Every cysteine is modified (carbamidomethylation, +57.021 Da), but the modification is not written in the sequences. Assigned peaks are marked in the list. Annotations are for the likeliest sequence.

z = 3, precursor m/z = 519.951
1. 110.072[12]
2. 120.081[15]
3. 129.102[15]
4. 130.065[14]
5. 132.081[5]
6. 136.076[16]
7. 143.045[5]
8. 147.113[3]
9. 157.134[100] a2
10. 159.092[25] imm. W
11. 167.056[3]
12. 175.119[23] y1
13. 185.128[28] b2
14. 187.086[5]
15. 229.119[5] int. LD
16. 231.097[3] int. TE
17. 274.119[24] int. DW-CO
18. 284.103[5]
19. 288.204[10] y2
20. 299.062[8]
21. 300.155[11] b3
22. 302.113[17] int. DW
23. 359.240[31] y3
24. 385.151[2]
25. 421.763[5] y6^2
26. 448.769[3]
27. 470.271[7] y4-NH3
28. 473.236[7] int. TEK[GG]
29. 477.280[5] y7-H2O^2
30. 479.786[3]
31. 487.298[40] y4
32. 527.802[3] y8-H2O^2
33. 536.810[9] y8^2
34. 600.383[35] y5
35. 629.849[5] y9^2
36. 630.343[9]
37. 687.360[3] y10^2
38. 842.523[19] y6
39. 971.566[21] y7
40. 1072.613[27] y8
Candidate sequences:
  ALDWTEK[GG]LQALR: 99%
Modifications: a diglycine remnant of ubiquitin on K7 | Theoretical neutral mass: 1556.8311 Da | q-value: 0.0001 | Taxon: Mus musculus | Residues whose order the peaks leave open: A1-L2

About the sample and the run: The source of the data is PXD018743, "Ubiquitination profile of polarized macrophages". Species of origin: Mus musculus. Experimental condition: material: macrophages; treatment: lipopolysaccharide; extract: K-ε-GG ubiquitin remnant peptide enrichment. The proteins were cleaved with trypsin. Instrument = Q Exactive; fragmentation = HCD.